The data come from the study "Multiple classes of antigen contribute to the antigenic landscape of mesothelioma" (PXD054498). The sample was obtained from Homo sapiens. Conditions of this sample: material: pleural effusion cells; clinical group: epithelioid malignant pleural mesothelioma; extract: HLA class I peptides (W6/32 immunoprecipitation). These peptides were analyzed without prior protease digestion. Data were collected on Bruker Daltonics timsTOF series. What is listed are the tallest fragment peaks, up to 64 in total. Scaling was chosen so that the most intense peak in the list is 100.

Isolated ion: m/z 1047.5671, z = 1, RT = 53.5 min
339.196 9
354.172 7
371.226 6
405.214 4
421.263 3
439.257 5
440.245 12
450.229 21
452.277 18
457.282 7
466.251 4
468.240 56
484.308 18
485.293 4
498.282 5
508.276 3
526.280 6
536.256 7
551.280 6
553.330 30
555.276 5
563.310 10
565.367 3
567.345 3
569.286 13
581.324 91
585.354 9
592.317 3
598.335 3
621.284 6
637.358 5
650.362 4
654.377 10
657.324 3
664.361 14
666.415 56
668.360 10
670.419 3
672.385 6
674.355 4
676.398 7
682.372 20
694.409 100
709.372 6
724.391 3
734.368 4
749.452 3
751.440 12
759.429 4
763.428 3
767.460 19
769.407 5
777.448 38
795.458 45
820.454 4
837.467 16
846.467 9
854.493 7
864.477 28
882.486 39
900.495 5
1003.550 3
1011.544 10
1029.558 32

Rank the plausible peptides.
{"(pyro)-QVKELLTSF": "very strong"}

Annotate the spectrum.
339.196 → b3+
371.226 → int. KEL
440.245 → a4+
450.229 → b4-H2O+
468.240 → b4+
484.308 → int. KELL
553.330 → a5+
563.310 → b5-H2O+
581.324 → b5+
666.415 → a6+
676.398 → b6-H2O+
694.409 → b6+
709.372 → y6+
767.460 → a7+
777.448 → b7-H2O+
795.458 → b7+
820.454 → y7-NH3+
837.467 → y7+
854.493 → a8+
864.477 → b8-H2O+
882.486 → b8+
1029.558 → parent-H2O+

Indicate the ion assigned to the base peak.
That's b6+ at m/z 694.409, in other words the first 6 residues (QVKELL), charge 1+.

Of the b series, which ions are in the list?
b3, b4, b5, b6, b7 and b8.

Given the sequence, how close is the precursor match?
The m/z calculates to 1047.5721, so the error is -4.8 ppm.